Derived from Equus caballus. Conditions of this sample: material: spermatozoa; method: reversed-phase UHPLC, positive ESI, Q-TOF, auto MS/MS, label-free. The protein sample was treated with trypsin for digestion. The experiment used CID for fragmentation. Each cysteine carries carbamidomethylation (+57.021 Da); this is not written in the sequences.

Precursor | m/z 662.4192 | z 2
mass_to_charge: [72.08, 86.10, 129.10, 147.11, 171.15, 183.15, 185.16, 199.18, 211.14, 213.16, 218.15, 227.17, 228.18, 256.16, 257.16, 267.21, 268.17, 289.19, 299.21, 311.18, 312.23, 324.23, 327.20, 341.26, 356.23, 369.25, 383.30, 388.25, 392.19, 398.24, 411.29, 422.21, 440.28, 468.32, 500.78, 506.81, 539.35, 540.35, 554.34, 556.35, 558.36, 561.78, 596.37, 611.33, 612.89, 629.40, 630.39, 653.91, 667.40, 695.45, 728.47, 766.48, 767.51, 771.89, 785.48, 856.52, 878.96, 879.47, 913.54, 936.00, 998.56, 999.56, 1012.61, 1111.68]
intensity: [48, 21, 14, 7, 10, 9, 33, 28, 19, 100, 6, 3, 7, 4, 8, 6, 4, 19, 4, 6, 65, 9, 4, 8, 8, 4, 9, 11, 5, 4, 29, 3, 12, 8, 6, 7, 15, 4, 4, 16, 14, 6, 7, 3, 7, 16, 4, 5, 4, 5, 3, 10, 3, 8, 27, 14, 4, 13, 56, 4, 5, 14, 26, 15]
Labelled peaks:
- b2, 213.16
- b3, 312.23
- y11, 913.54
- Imm-V, 72.08
- a2, 185.16
- b4, 411.29
- y9, 785.48
- y12, 1012.61
- Imm-L/I, 86.10
- y3, 289.19
- y13++, 556.35
- y7, 629.40
- y13, 1111.68
- b6, 539.35
- y10, 856.52
- y1-H2O, 129.10
- y6, 558.36
- y4, 388.25
- b9, 766.48
- a4, 383.30
- b5, 468.32
- y8-NH3++, 356.23
- b7, 596.37
- y14++, 612.89
- y1, 147.11
- y12++, 506.81
- y2, 218.15
- b8, 695.45
- p-NH3++, 653.91
- internal IVVG, 369.25
- internal VVGA, 327.20
- internal VVG, 256.16
- y8, 728.47
Proposed sequence: VIVVGAGVAGLVAAK
Probability correct: 99%
Lower-ranked matches: nothing close
Modified residues: none
Explained intensity: 74%
Backbone bonds with an ion: 13 of 14
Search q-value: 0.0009
Source protein: L-amino-acid oxidase (IL4I1, A0A5F5PJ15)
Position in protein: 84-98
Observed mass: 1322.824 Da
Order taken from the database: G10-L11